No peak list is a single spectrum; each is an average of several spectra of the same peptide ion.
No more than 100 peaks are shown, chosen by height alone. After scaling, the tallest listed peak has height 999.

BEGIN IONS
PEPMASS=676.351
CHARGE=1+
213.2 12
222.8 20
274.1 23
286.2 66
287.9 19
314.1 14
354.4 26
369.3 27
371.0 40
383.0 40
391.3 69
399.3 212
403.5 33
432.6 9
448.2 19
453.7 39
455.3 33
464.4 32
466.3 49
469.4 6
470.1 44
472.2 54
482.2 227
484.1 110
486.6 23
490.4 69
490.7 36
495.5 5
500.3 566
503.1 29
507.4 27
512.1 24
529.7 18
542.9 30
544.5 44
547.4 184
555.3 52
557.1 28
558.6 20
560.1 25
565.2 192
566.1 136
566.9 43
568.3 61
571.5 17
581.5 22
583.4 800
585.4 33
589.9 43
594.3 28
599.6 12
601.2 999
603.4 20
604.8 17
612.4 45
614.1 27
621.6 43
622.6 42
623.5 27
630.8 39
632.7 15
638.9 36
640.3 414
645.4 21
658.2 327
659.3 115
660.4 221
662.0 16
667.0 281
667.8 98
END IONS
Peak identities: [(399.3, "b4"), (482.2, "b5-H2O"), (500.3, "b5"), (583.4, "b6-H2O")]
Proposed peptides:
- ADVLTTG (99%)
Chemical formula: C28H49N7O12
Calculated monoisotopic mass: 675.3439 Da
Explained intensity: 27%
Organism: Homo sapiens

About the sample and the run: The material is from Homo sapiens. Fragmentation technique: CID. Fragments were measured at unit resolution, so match them within 0.5 m/z.